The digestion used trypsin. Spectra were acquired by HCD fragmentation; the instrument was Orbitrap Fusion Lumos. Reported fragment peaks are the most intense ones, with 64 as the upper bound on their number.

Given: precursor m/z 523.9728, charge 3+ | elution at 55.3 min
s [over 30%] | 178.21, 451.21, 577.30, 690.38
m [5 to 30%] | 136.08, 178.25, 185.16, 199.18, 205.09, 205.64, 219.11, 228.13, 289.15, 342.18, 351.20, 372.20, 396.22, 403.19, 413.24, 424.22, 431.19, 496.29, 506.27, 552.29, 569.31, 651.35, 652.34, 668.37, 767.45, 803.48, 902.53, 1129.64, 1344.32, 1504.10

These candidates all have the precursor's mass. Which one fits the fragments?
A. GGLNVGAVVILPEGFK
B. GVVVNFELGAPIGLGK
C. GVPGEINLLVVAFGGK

Candidate A. The matched b and y ions number 12 for A, 0 for B and 0 for C.

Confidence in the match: 99%
Matched peaks:
| m/z | ion |
|---|---|
| 351.20 | y3 |
| 577.30 | y5 |
| 289.15 | y5²⁺ |
| 690.38 | y6 |
| 803.48 | y7 |
| 902.53 | y8 |
| 1129.64 | y11 |
| 228.13 | b3 |
| 342.18 | b4 |
| 569.31 | b7 |
| 668.37 | b8 |
| 767.45 | b9 |
| 424.22 | b5-NH3 |
| 552.29 | b7-NH3 |
| 651.35 | b8-NH3 |
| 431.19 | internal PEGF |